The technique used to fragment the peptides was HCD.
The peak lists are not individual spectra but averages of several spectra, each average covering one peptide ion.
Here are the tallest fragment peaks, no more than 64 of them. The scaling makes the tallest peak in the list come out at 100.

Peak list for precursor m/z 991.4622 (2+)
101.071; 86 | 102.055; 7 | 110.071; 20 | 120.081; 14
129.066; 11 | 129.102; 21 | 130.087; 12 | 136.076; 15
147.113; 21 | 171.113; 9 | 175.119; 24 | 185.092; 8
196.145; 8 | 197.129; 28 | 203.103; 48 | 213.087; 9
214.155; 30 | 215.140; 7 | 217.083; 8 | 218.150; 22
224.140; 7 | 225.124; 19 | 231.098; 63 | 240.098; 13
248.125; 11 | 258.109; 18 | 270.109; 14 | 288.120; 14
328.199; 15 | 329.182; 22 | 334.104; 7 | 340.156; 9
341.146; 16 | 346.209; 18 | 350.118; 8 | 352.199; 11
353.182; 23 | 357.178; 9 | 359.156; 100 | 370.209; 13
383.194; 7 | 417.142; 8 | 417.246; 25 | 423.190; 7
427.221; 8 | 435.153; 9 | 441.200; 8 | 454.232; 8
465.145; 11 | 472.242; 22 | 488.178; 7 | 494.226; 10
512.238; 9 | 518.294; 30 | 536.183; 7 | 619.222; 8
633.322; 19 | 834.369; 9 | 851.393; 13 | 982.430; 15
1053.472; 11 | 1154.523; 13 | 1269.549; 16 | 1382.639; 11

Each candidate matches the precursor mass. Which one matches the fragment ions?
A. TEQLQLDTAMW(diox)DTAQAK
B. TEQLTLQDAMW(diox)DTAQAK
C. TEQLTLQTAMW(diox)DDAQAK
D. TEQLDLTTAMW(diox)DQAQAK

TEQLQLDTAMW(diox)DTAQAK, option A. b and y ions that find a matching peak: 15 for A, 12 for B, 7 for C and 7 for D.

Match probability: 99%
Labelled peaks:
101.071	imm Q
102.055	imm E
129.102	y1-18
130.087	y1-17
147.113	y1
203.103	a2
213.087	b2-18
217.083	DT internal
218.150	y2
231.098	b2
240.098	EQ-18 internal
258.109	EQ internal
270.109	DTA-18 internal
288.120	DTA internal
328.199	y3-18
329.182	y3-17
334.104	W(diox)D internal
341.146	b3-18
346.209	y3
350.118	MW(diox) internal
357.178	QLD internal
359.156	b3
370.209	QLQ internal
417.142	W(diox)DT-18 internal
417.246	y4
435.153	W(diox)DT internal
454.232	b4-18
465.145	MW(diox)D internal
472.242	b4
518.294	y5
536.183	AMW(diox)D internal
633.322	y6
834.369	y7-17
851.393	y7
982.430	y8
1053.472	y9
1154.523	y10
1269.549	y11
1382.639	y12